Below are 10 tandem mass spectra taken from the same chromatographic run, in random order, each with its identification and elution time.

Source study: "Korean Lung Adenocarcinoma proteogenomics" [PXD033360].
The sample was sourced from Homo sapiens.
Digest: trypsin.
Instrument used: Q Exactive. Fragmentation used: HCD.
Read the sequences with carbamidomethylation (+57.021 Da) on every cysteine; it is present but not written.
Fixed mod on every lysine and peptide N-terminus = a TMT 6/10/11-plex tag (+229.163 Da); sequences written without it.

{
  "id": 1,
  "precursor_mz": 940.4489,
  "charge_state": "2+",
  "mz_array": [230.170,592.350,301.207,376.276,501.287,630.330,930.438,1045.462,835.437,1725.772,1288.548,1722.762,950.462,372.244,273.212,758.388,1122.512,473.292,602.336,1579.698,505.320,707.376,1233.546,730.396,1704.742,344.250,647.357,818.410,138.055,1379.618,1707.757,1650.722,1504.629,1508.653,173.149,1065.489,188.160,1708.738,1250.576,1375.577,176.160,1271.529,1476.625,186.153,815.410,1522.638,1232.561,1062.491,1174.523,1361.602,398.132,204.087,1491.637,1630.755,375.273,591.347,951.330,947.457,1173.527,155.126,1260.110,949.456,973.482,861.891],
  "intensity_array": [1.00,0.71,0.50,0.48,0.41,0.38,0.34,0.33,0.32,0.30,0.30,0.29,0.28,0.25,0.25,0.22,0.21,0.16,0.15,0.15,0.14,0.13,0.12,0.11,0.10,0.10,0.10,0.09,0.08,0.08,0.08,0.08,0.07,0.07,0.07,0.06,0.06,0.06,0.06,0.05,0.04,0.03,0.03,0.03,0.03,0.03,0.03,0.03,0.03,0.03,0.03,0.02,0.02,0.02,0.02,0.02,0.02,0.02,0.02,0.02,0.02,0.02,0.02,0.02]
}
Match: AAEEQGDDQDSEK (0.99)
Peak assignments: [(230.170, "intact tag"), (273.212, "a1"), (301.207, "b1"), (344.250, "a2"), (372.244, "b2"), (376.276, "y1"), (473.292, "a3"), (501.287, "b3"), (505.320, "y2"), (592.350, "y3"), (602.336, "a4"), (630.330, "b4"), (707.376, "y4"), (730.396, "a5"), (758.388, "b5"), (815.410, "b6"), (818.410, "y5-NH3"), (835.437, "y5"), (930.438, "b7"), (950.462, "y6"), (1045.462, "b8"), (1065.489, "y7"), (1122.512, "y8"), (1173.527, "b9"), (1174.523, "b9 isotope"), (1232.561, "y9-H2O"), (1233.546, "y9-NH3"), (1250.576, "y9"), (1271.529, "b10-NH3"), (1288.548, "b10"), (1361.602, "y10-H2O"), (1375.577, "b11"), (1379.618, "y10"), (1476.625, "a12"), (1491.637, "y11-NH3"), (1504.629, "b12"), (1508.653, "y11"), (1579.698, "y12")]
tR = 84.9 min

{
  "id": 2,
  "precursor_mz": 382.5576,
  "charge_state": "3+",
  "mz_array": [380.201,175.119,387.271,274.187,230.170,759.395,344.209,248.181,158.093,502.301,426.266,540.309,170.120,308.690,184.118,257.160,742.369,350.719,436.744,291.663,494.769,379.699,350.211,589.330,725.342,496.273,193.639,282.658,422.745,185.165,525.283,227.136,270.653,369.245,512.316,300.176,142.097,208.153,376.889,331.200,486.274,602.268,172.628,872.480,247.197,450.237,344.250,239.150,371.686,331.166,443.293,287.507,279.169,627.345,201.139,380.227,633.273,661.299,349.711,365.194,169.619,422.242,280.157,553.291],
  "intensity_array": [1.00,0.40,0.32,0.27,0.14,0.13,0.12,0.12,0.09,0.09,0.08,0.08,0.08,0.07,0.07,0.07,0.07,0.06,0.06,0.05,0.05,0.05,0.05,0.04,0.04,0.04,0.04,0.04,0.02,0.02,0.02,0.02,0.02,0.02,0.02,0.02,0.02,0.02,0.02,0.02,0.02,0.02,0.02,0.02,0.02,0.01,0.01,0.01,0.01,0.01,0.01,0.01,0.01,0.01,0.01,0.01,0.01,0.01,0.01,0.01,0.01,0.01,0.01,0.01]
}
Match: RGNSDIVR (0.99)
Peak assignments: [(158.093, "y1-NH3"), (175.119, "y1"), (193.639, "b1(2+)"), (230.170, "intact tag"), (257.160, "y2-NH3"), (274.187, "y2"), (279.169, "b3(2+)"), (371.686, "b5-NH3(2+)"), (380.201, "b5(2+)"), (387.271, "y3"), (426.266, "b2-NH3"), (436.744, "b6(2+)"), (443.293, "b2"), (486.274, "b7(2+)"), (502.301, "y4"), (540.309, "b3-NH3"), (589.330, "y5"), (627.345, "b4-NH3"), (742.369, "b5-NH3"), (759.395, "b5"), (872.480, "b6")]
tR = 66.0 min

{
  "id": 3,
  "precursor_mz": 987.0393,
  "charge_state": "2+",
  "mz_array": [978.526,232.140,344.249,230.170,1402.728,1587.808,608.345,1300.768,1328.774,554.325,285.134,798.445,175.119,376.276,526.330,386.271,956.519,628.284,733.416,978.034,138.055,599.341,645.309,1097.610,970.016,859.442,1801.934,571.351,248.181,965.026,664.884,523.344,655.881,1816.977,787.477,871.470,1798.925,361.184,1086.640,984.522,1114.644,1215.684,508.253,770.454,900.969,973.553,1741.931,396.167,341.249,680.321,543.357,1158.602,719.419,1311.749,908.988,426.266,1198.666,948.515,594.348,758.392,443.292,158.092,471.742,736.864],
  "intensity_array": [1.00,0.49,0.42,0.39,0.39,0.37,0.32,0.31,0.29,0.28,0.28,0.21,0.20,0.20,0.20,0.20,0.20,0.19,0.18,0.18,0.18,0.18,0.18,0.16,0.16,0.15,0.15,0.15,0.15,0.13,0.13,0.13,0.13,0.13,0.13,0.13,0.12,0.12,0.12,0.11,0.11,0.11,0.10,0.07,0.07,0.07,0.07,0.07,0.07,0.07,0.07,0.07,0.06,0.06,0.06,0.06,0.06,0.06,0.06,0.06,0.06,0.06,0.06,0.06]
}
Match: RGQPFWLTLHFEGR (0.99)
Peak assignments: [(158.092, "y1-NH3"), (175.119, "y1"), (230.170, "intact tag"), (232.140, "y2"), (285.134, "internal-HF"), (361.184, "y3"), (386.271, "b1"), (426.266, "b2-NH3"), (443.292, "b2"), (508.253, "y4"), (543.357, "a3"), (554.325, "b3-NH3"), (571.351, "b3"), (599.341, "b8-H2O(2+)"), (608.345, "b8(2+)"), (628.284, "y5-NH3"), (645.309, "y5"), (655.881, "b9-H2O(2+)"), (664.884, "b9(2+)"), (733.416, "b10(2+)"), (758.392, "y6"), (798.445, "b5-NH3"), (859.442, "y7"), (871.470, "b12(2+)"), (978.034, "parent-H2O(2+)"), (978.526, "parent-NH3(2+)"), (984.522, "b6-NH3"), (1086.640, "a7"), (1097.610, "b7-NH3"), (1114.644, "b7"), (1158.602, "y9"), (1198.666, "b8-NH3"), (1215.684, "b8"), (1300.768, "a9"), (1311.749, "b9-NH3"), (1328.774, "b9"), (1402.728, "y11"), (1587.808, "y13"), (1741.931, "b12")]
tR = 148.7 min

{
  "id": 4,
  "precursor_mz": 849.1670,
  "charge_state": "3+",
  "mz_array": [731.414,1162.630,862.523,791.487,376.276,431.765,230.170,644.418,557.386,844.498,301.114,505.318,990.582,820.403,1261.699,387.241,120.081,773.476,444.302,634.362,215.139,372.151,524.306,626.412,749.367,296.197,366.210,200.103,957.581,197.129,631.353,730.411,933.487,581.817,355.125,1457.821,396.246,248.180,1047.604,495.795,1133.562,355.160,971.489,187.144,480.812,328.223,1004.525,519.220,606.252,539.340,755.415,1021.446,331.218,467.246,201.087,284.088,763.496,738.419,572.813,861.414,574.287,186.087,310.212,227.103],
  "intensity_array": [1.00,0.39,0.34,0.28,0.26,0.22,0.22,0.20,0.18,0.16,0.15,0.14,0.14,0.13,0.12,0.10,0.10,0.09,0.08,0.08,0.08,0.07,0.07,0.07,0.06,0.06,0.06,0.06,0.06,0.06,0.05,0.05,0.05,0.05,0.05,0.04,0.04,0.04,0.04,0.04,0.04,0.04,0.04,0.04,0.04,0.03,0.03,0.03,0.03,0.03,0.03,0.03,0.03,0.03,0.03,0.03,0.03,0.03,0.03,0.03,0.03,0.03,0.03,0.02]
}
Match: TLLSFAQGDVITLLIPEEK (0.99)
Peak assignments: [(120.081, "imm. F"), (186.087, "internal-QG"), (187.144, "internal-IT-CO"), (197.129, "internal-IT-H2O"), (200.103, "internal-AQ"), (215.139, "internal-IT"), (227.103, "internal-PE"), (230.170, "intact tag"), (301.114, "internal-QGD"), (310.212, "internal-ITL-H2O"), (328.223, "internal-ITL"), (331.218, "b1"), (366.210, "y4(2+)"), (372.151, "internal-AQGD"), (376.276, "y1"), (444.302, "b2"), (505.318, "y2"), (557.386, "b3"), (626.412, "b4-H2O"), (634.362, "y3"), (644.418, "b4"), (731.414, "y4"), (763.496, "a5"), (773.476, "b5-H2O"), (791.487, "b5"), (844.498, "y5"), (862.523, "b6"), (957.581, "y6"), (990.582, "b7"), (1047.604, "b8"), (1162.630, "b9"), (1261.699, "b10"), (1457.821, "b12-H2O")]
tR = 180.8 min

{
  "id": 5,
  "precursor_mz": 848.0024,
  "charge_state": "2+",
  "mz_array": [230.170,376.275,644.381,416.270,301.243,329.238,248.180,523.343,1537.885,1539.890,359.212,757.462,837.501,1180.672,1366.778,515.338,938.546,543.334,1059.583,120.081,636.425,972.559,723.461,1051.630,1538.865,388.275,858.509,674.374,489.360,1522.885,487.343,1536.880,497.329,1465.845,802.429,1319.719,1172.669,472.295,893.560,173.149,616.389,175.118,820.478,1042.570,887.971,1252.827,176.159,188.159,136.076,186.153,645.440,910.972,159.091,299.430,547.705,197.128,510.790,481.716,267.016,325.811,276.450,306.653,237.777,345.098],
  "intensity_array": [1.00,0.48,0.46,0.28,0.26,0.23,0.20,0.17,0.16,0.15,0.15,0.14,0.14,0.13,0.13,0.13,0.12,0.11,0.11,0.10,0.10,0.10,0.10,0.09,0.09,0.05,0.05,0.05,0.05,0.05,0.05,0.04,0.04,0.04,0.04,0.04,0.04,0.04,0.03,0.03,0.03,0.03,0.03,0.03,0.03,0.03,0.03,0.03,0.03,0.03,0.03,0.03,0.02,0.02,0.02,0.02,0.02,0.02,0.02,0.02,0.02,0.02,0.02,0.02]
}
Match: VSVELTNSLFK (0.90)
Peak assignments: [(120.081, "imm. F"), (230.170, "intact tag"), (301.243, "a1"), (329.238, "b1"), (376.275, "y1"), (388.275, "a2"), (416.270, "b2"), (487.343, "a3"), (497.329, "b3-H2O"), (515.338, "b3"), (523.343, "y2"), (616.389, "a4"), (636.425, "y3"), (644.381, "b4"), (723.461, "y4"), (757.462, "b5"), (820.478, "y5-NH3"), (837.501, "y5"), (858.509, "b6"), (938.546, "y6"), (972.559, "b7"), (1042.570, "b8-NH3"), (1051.630, "y7"), (1059.583, "b8"), (1172.669, "b9"), (1180.672, "y8"), (1366.778, "y10")]
tR = 163.9 min

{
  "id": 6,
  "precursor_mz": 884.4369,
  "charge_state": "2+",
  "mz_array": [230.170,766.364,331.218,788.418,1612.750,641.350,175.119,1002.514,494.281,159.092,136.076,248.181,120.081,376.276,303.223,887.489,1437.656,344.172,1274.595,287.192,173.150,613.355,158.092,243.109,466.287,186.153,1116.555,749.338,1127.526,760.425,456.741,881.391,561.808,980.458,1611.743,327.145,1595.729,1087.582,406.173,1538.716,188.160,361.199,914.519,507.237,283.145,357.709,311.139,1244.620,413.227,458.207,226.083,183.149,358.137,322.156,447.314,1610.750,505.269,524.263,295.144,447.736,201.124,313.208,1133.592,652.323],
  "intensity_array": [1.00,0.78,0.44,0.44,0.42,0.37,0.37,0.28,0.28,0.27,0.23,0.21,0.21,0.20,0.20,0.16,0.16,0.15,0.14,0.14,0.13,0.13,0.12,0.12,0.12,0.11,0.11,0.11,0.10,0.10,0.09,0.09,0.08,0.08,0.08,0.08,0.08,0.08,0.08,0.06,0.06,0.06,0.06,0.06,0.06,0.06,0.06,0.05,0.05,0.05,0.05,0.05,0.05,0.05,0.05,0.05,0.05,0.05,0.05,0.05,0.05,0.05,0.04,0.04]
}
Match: TYFFVDNQYWR (0.99)
Peak assignments: [(120.081, "imm. F"), (136.076, "imm. Y"), (158.092, "y1-NH3"), (159.092, "imm. W"), (175.119, "y1"), (230.170, "intact tag"), (243.109, "internal-NQ"), (283.145, "internal-YF-CO"), (295.144, "internal-FF"), (303.223, "a1"), (311.139, "internal-YF"), (331.218, "b1"), (344.172, "y2-NH3"), (358.137, "internal-DNQ"), (361.199, "y2"), (406.173, "internal-NQY"), (458.207, "internal-YFF"), (466.287, "a2"), (494.281, "b2"), (507.237, "y3-NH3"), (524.263, "y3"), (613.355, "a3"), (641.350, "b3"), (652.323, "y4"), (749.338, "y5-NH3"), (760.425, "a4"), (766.364, "y5"), (788.418, "b4"), (881.391, "y6"), (887.489, "b5"), (980.458, "y7"), (1002.514, "b6"), (1116.555, "b7"), (1127.526, "y8"), (1244.620, "b8"), (1274.595, "y9"), (1437.656, "y10")]
tR = 166.3 min

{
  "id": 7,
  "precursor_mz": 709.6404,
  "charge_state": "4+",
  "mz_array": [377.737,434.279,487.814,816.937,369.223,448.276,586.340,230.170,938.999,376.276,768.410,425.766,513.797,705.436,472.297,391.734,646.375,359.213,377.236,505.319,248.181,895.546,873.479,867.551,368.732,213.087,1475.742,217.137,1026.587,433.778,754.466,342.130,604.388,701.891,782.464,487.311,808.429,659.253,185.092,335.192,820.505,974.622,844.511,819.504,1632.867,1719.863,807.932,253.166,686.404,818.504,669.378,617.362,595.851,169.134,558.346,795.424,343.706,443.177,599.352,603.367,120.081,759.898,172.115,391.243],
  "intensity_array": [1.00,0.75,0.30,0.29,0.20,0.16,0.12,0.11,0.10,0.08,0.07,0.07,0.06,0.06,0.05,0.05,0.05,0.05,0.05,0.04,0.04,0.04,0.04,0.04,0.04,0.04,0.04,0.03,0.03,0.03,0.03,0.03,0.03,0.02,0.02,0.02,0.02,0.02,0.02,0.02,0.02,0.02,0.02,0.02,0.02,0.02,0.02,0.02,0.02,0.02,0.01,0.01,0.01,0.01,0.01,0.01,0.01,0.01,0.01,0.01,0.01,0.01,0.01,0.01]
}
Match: ELNM[Oxidation]IIMLPDETTDLRTVEK (0.85)
Peak assignments: [(230.170, "intact tag"), (253.166, "y2(2+)"), (342.130, "internal-PDE"), (359.213, "b1"), (376.276, "y1"), (443.177, "internal-PDET"), (472.297, "b2"), (487.311, "y2-H2O"), (487.814, "y6(2+)"), (505.319, "y2"), (558.346, "a3"), (586.340, "b3"), (595.851, "y8(2+)"), (604.388, "y3"), (646.375, "y9(2+)"), (659.253, "internal-PDETTD"), (669.378, "b4-CH4SO"), (701.891, "y10-H2O(2+)"), (705.436, "y4"), (759.898, "y11-NH3(2+)"), (768.410, "y11(2+)"), (782.464, "b5-CH4SO"), (807.932, "y12-H2O(2+)"), (808.429, "y12-NH3(2+)"), (816.937, "y12(2+)"), (844.511, "y5-NH3"), (873.479, "y13(2+)"), (895.546, "b6-CH4SO"), (938.999, "y14(2+)"), (974.622, "y6"), (1026.587, "b7-CH4SO"), (1632.867, "y12")]
tR = 152.9 min

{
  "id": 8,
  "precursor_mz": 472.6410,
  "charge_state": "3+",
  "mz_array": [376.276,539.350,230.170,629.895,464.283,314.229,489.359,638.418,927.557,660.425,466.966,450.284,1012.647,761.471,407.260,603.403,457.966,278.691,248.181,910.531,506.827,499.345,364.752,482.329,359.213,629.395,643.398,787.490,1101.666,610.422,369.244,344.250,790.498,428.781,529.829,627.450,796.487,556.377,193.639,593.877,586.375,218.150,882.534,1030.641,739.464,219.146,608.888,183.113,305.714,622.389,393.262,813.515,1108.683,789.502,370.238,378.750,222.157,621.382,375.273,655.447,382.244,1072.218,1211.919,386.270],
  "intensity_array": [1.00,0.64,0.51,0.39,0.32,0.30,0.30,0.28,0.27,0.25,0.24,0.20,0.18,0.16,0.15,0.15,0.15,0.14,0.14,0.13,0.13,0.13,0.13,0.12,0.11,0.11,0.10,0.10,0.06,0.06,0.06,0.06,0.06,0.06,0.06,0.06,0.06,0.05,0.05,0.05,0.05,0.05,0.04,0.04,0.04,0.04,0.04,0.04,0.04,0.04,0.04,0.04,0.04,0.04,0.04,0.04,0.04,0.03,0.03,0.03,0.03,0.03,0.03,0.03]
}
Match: RLGVTGNIK (0.99)
Peak assignments: [(193.639, "b1(2+)"), (230.170, "intact tag"), (278.691, "b3(2+)"), (370.238, "b5-NH3(2+)"), (376.276, "y1"), (378.750, "b5(2+)"), (386.270, "b1"), (407.260, "b6(2+)"), (450.284, "y7-H2O(2+)"), (464.283, "b7(2+)"), (466.966, "parent-NH3(3+)"), (482.329, "b2-NH3"), (489.359, "y2"), (539.350, "b3-NH3"), (556.377, "b3"), (586.375, "y3-NH3"), (603.403, "y3"), (627.450, "a4"), (638.418, "b4-NH3"), (643.398, "y4-NH3"), (655.447, "b4"), (660.425, "y4"), (739.464, "b5-NH3"), (761.471, "y5"), (796.487, "b6-NH3"), (813.515, "b6"), (910.531, "b7-NH3"), (927.557, "b7"), (1030.641, "y8")]
tR = 104.3 min

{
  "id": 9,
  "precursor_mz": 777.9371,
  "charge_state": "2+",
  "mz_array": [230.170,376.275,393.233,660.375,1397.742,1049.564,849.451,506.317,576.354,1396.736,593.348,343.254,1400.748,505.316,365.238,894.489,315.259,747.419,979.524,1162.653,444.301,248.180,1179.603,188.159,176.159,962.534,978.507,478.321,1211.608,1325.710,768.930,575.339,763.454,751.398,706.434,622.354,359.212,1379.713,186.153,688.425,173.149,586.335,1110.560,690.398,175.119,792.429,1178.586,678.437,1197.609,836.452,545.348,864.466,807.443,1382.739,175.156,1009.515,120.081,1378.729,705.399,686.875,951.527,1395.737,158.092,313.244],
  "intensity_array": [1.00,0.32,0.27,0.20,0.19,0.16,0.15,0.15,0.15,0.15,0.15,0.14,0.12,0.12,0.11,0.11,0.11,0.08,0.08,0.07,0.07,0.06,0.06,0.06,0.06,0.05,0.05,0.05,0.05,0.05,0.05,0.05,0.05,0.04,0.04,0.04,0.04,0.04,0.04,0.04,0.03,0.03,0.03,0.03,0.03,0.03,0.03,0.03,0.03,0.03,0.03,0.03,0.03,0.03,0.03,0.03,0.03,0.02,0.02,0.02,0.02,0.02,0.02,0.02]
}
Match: YISIGSEAEK (0.90)
Peak assignments: [(230.170, "intact tag"), (365.238, "a1"), (376.275, "y1"), (393.233, "b1"), (478.321, "a2"), (505.316, "y2"), (506.317, "b2"), (575.339, "b3-H2O"), (576.354, "y3"), (593.348, "b3"), (678.437, "a4"), (688.425, "b4-H2O"), (705.399, "y4"), (706.434, "b4"), (763.454, "b5"), (768.930, "parent-H2O(2+)"), (792.429, "y5"), (849.451, "y6"), (951.527, "a7"), (962.534, "y7"), (979.524, "b7"), (1049.564, "y8"), (1162.653, "y9"), (1179.603, "b9")]
tR = 134.4 min

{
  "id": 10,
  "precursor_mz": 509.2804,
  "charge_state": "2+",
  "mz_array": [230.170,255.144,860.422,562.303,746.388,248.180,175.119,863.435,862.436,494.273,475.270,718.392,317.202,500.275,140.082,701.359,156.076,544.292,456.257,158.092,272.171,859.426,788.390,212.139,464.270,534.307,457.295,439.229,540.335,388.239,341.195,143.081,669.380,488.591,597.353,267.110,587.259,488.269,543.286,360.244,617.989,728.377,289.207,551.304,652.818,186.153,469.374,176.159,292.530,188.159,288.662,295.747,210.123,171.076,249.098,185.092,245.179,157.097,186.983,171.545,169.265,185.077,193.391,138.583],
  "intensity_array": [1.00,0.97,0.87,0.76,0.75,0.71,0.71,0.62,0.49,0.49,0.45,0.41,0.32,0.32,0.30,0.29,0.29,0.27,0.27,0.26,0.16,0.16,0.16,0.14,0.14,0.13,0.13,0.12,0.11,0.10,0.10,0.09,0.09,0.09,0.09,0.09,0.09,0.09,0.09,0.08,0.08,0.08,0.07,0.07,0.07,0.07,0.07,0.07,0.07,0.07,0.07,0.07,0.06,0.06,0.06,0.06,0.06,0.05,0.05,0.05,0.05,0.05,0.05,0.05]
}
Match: SASSPSPR (0.99)
Peak assignments: [(157.097, "internal-SP-CO"), (158.092, "y1-NH3"), (175.119, "y1"), (185.092, "internal-SP"), (230.170, "intact tag"), (255.144, "y2-NH3"), (272.171, "y2"), (289.207, "a1"), (317.202, "b1"), (341.195, "y3-H2O"), (360.244, "a2"), (388.239, "b2"), (439.229, "y4-NH3"), (456.257, "y4"), (475.270, "b3"), (500.275, "parent-H2O(2+)"), (534.307, "a4"), (543.286, "y5"), (544.292, "b4-H2O"), (562.303, "b4"), (701.359, "y7"), (718.392, "a6"), (728.377, "b6-H2O"), (746.388, "b6")]
tR = 64.1 min